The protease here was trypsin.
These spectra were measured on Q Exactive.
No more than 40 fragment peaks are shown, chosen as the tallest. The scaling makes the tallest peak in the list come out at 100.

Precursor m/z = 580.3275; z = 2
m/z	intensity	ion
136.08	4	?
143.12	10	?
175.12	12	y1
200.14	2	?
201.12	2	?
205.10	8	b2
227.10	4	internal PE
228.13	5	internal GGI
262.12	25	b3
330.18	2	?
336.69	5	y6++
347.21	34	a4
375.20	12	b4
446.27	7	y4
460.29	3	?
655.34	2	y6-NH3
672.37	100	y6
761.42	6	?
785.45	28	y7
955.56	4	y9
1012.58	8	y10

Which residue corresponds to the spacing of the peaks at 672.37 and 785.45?
They sit 113.08 apart, and that matches leucine or isoleucine (L/I) (residue mass 113.08).

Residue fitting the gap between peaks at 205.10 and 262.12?
With a residue mass of 57.02, glycine (G) matches the gap of 57.02.

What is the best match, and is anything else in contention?
FGGIIPEIASR
Match confidence: 0.99

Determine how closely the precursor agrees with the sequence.
Calculation gives m/z 580.3271, hence an error of +0.6 ppm.

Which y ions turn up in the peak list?
y1, y4, y6, y7, y9 and y10.

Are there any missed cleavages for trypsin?
The peptide contains none.